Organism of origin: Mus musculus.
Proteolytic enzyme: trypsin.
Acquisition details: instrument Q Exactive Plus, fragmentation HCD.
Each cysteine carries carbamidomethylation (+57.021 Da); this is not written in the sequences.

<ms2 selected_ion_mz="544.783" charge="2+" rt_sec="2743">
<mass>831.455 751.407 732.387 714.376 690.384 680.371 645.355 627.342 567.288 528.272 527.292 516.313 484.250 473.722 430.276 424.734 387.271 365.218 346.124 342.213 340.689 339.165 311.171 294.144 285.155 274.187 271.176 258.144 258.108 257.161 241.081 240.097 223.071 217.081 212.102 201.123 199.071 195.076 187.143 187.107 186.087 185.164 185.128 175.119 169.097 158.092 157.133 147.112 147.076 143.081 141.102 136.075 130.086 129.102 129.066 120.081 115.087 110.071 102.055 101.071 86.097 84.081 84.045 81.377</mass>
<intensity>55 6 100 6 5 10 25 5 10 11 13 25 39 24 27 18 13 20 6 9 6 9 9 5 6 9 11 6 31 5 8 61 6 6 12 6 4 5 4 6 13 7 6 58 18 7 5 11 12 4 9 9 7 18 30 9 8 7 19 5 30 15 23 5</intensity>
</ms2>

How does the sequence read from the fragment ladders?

The neutral mass calculated from the precursor m/z 544.783 and charge 2+ is 1087.551 Da.

The y ions, taken from the C-terminus, build up from water plus a proton (19.018):
y1 175.119: +156.101 = R
y2 274.187: +99.068 = V
y3 387.271: +113.084 = L/I
y4 516.313: +129.042 = E
y5 645.355: +129.042 = E
y6 732.387: +87.032 = S
y7 831.455: +99.068 = V
Remaining mass between the last y ion and MH+: 257.10 = a gap that fits A + W, or E + Q (order open)

Combined: (257.10 Da)VSEELVR. These steps give only the mass of each gap. L = Leu or Ile.

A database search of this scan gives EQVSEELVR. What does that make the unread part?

Gap 257.10 -> EQ (257.101)
The whole peptide comes to 1087.551 Da, against 1087.551 measured.

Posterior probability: 99%
Ions assigned: 84.045: E-18 immonium; 86.097: L/I immonium; 101.071: Q immonium; 102.055: a1; 158.092: y1-17; 169.097: internal-VS-18; 175.119: y1; 187.107: internal-VS; 199.071: internal-SE-18; 217.081: internal-SE; 240.097: b2-18; 241.081: b2-17; 257.161: y2-17; 258.108: b2; 274.187: y2; 339.165: b3-18; 346.124: internal-SEE; 387.271: y3; 516.313: y4; 627.342: y5-18; 645.355: y5; 714.376: y6-18; 732.387: y6; 831.455: y7